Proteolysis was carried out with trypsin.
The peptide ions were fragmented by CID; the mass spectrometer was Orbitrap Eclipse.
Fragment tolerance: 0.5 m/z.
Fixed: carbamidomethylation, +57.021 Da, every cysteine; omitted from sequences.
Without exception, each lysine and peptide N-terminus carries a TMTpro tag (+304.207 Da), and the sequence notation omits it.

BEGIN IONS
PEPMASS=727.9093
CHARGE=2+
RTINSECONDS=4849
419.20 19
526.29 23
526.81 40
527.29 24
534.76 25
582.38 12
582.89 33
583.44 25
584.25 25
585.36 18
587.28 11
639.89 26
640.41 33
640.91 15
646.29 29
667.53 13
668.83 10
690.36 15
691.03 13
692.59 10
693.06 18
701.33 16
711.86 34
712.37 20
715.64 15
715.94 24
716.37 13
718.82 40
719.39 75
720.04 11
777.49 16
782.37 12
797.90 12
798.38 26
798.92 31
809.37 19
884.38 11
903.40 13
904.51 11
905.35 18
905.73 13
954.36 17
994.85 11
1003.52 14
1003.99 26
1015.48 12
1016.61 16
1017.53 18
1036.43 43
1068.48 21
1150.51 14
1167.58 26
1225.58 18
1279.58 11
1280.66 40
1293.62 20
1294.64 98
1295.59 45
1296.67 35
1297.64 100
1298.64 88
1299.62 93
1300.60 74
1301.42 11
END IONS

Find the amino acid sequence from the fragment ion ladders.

The precursor sits at m/z 727.9093 with charge 2+, so the neutral mass is 1453.804 Da.

In the b series, reading runs from the N-terminus and begins at a proton (1.007):
b1 419.20: +418.19 = N with the terminal +304.21
b? 646.29: +227.09 = a gap consistent with A + R, or L/I + N, or Q + V
b? 777.49: +131.20 = M
b? 905.35: +127.86 = Q
b? 1068.48: +163.13 = Y
b? 1167.58: +99.10 = V
b? 1280.66: +113.08 = L/I
From the final b ion to the whole peptide (MH+ minus water): 156.14 = R

That gives N[gap 227.09]MQYVLR; these steps do not settle the rest. Leu and Ile weigh the same, so both are written L.

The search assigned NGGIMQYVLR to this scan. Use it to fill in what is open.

- GGI: calculated 227.127, observed 227.09
Total: 1453.804 Da calculated, 1453.804 Da from the precursor.

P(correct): 0.99
Fragment annotation:
y6 809.37
y9 1036.43
b1 419.20
b4 646.29
b5 777.49
b6 905.35
b7 1068.48
b8 1167.58
b9 1280.66
b8-NH3 1150.51
precursor-H2O++ 718.82